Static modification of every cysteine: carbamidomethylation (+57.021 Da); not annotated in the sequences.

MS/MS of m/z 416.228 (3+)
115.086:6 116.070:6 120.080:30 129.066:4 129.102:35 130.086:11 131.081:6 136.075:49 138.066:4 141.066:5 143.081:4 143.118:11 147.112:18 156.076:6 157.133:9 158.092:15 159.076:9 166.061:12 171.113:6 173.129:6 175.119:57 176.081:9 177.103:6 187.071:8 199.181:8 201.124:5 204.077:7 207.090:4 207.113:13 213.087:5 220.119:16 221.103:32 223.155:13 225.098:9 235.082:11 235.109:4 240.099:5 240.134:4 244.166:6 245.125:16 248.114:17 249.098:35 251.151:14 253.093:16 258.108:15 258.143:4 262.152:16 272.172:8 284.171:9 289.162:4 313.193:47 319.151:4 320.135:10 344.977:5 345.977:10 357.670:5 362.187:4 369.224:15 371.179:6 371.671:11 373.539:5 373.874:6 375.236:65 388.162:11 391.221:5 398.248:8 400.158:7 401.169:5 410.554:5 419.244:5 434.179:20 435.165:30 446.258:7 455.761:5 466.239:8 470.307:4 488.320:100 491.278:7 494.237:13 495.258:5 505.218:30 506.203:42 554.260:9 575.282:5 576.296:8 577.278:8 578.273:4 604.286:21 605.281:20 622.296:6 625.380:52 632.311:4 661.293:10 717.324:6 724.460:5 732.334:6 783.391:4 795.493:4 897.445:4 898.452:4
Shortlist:
#1 QHADAVHLISR: very high, 99%
Mods: none
Share of listed intensity explained: 56%
Organism: Zalophus californianus
Residues whose order the peaks leave open: A5-V6
Peak assignments: y1 175.119, y2 262.152, y3 375.236, y4 488.320, y5 625.380, y5++ 313.193, y7 795.493, y7++ 398.248, y8++ 455.761, y9++ 491.278, y10+++ 373.539, b6 622.296, y1-NH3 158.092, y2-NH3 245.125, y4-H2O 470.307, b2-H2O 248.114, b2-NH3 249.098, b3-H2O 319.151, b3-NH3 320.135, b4-H2O 434.179, b4-NH3 435.165, b5-H2O 505.218, b5-NH3 506.203, b6-H2O 604.286, b7-H2O++ 371.179, b7-NH3++ 371.671, p-NH3+++ 410.554, internal-AV-CO 143.118, internal-AD-CO 159.076, internal-AV 171.113, internal-IS-CO 173.129, internal-AD 187.071, internal-IS 201.124, internal-HL-CO 223.155, internal-HL 251.151, internal-ADA 258.108, y10+++ iso1 373.874

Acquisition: Species of origin: Zalophus californianus. The protease used was trypsin. Spectrometer: Orbitrap Fusion Lumos.